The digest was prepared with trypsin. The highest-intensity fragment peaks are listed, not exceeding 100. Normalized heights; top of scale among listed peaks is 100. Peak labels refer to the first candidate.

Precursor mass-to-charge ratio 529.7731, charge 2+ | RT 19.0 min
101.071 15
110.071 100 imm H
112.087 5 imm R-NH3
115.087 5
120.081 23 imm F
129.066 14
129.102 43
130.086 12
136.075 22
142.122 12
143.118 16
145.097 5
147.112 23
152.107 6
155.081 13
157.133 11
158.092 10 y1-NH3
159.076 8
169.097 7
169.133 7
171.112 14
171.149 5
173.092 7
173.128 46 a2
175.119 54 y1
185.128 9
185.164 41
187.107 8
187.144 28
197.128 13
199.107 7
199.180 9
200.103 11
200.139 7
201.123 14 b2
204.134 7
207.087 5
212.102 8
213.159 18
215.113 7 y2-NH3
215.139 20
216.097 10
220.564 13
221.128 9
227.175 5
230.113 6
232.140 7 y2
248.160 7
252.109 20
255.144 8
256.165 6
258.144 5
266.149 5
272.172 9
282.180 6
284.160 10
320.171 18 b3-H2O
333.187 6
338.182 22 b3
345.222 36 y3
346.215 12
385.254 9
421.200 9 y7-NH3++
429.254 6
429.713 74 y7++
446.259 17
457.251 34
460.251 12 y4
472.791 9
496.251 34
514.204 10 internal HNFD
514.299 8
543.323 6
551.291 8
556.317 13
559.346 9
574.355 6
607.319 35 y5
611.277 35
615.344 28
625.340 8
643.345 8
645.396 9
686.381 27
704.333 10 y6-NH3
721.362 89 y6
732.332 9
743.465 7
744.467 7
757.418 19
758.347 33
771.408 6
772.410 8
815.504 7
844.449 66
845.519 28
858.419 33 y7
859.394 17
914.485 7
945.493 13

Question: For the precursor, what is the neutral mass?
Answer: Neutral mass = 2 × (m/z − 1.00728) = 1057.532 Da.

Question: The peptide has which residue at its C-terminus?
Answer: It is arginine (R).

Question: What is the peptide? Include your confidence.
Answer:
1. SLHNFDIGR [99%]

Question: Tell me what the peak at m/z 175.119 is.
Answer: The peak at m/z 175.119 comes from y1, that is, the last residue (R), charge 1+.